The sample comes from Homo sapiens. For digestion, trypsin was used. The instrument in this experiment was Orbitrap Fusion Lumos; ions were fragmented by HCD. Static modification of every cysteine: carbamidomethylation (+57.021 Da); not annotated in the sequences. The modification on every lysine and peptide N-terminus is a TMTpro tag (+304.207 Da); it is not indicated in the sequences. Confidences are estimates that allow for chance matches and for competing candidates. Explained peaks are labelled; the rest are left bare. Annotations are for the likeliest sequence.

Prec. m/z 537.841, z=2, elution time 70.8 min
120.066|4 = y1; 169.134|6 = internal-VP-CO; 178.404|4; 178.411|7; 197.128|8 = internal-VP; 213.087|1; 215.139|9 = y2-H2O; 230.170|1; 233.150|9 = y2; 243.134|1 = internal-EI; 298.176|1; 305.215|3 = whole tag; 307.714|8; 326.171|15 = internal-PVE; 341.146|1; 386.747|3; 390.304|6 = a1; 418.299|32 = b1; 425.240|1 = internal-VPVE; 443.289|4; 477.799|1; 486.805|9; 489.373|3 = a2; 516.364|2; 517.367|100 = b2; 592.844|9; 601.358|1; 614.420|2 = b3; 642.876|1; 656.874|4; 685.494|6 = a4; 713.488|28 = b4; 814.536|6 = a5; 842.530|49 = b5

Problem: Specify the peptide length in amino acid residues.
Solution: 7 amino acid residues.

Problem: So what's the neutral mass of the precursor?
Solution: M = (m/z − 1.00728) × 2 = 1073.667 Da.

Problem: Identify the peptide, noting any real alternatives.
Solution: IVPVEIT
Confidence: confident, 99%
Alternatives: none close